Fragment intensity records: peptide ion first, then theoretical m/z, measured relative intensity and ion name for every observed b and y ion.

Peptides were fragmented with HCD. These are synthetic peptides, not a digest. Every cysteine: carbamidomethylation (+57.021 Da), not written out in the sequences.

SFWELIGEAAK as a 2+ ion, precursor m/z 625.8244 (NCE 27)
147.113|9% y1
218.150|9% y2
235.108|45% b2
289.187|16% y3
418.230|12% y4
421.187|26% b3
475.251|92% y5
508.774|57% y9++
550.230|30% b4
582.308|3% y10++
588.335|80% y6
663.314|16% b5
701.419|100% y7
776.398|4% b6
830.462|89% y8
833.419|1% b7
1016.541|99% y9

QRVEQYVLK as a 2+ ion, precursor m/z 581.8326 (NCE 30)
147.113|52% y1
260.197|55% y2
285.167|3% b2
321.172|11% b5++
359.265|10% y3
402.704|27% b6++
452.238|11% b7++
508.780|1% b8++
513.278|8% b4
522.329|4% y4
641.337|33% b5
650.387|4% y5
779.430|1% y6
804.400|69% b6
878.498|6% y7
903.468|100% b7
1016.552|49% b8

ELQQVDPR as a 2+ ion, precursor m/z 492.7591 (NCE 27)
175.119|2% y1
243.134|3% b2
272.172|100% y2
371.193|3% b3
371.696|2% y6++
387.199|9% y3
486.267|7% y4
499.251|2% b4
598.320|2% b5
614.326|17% y5
713.346|1% b6
742.384|9% y6

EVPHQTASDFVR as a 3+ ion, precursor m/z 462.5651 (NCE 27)
175.119|11% y1
211.132|3% y3++
229.118|10% b2
268.645|1% y4++
274.187|16% y2
312.161|5% y5++
421.256|49% y3
530.762|27% y9++
536.283|39% y4
579.289|64% y10++
606.288|2% b11++
623.315|100% y5
628.823|1% y11++
694.352|14% y6
795.400|16% y7
923.458|26% y8
1060.517|1% y9

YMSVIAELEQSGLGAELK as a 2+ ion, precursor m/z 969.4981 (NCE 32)
147.113|18% y1
260.197|19% y2
295.111|39% b2
382.143|43% b3
517.298|29% y5
687.404|26% y7
774.436|45% y8
902.494|20% y9
1031.537|50% y10
1036.502|11% b9
1144.621|50% y11
1273.663|43% y12
1344.701|100% y13
1457.785|36% y14
1643.885|11% y16

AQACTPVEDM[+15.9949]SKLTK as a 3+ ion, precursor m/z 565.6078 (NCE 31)
147.113|13% y1
200.103|85% b2
248.160|11% y2
271.140|17% b3
361.245|7% y3
362.207|2% y6++
419.721|3% y7++
431.171|1% b4
484.242|4% y8++
489.340|2% y4
532.218|3% b5
533.776|5% y9++
576.372|5% y5
582.302|100% y10++
632.826|42% y11++
712.842|14% y12++
723.407|6% y6
748.360|39% y13++
838.434|11% y7
967.477|20% y8
1066.545|6% y9
1163.598|36% y10
1264.645|6% y11

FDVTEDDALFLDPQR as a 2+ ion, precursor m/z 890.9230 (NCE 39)
175.119|16% y1
263.103|23% b2
303.178|2% y2
362.171|2% b3
400.230|100% y3
463.219|1% b4
515.257|4% y4
628.341|3% y5
775.410|8% y6
888.494|4% y7
959.531|5% y8
1074.558|3% y9
1189.585|3% y10
1318.627|2% y11
1419.675|3% y12

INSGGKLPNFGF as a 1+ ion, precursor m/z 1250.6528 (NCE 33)
166.086|2% y1
228.134|15% b2
315.166|10% b3
370.176|6% y3
372.188|5% b4
429.209|13% b5
557.304|54% b6
581.272|39% y5
670.388|100% b7
694.356|12% y6
881.484|4% b9
1028.552|3% b10

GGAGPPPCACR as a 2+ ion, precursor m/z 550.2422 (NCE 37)
115.050|2% b2
175.119|4% y1
186.087|8% b3
243.109|9% b4
332.139|14% y5++
335.150|3% y2
340.162|6% b5
380.665|62% y6++
406.187|4% y3
429.191|34% y7++
437.214|2% b6
566.217|6% y4
663.270|57% y5
760.323|100% y6
857.376|37% y7
914.397|12% y8

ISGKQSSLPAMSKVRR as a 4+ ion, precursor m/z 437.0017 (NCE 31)
175.119|15% y1
201.123|5% b2
315.520|20% y8+++
323.211|1% y5++
344.685|2% b7++
382.225|1% y10+++
388.732|7% y6++
424.250|18% y7++
472.777|100% y8++
485.272|2% b10++
496.621|7% y13+++
514.298|2% b5
515.628|8% y14+++
529.319|7% y9++
544.638|29% y15+++
572.835|8% y10++
601.330|1% b6
616.351|25% y11++
645.415|2% y5
680.380|25% y12++
688.362|9% b7
801.446|1% b8

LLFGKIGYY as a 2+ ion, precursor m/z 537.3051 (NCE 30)
182.081|11% y1
227.175|41% b2
345.145|5% y2
424.221|6% y7++
480.763|5% y8++
559.360|4% b5
643.345|7% y5
700.366|32% y6
847.435|100% y7
892.529|3% b8
960.519|10% y8

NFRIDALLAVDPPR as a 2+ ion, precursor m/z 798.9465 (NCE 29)
175.119|8% y1
369.224|100% y3
646.331|5% b5
741.925|1% y13++
951.562|2% y9
1179.673|1% y11
1228.668|58% b11

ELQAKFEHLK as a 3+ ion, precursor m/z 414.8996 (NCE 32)
147.113|64% y1
199.132|9% y3++
243.134|3% b2
260.197|50% y2
337.187|11% y5++
371.193|3% b3
397.256|48% y3
401.235|34% y6++
436.753|44% y7++
500.782|9% y8++
526.298|34% y4
548.793|3% b9++
557.324|6% y9++
673.367|100% y5
801.462|16% y6
872.499|9% y7

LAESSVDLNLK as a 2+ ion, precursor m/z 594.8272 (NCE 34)
147.113|9% y1
185.128|100% b2
260.197|10% y2
314.171|10% b3
351.213|1% y6++
374.240|25% y3
401.203|1% b4
487.324|32% y4
602.351|48% y5
701.419|20% y6
788.451|31% y7
875.483|58% y8
1004.526|54% y9
1075.563|39% y10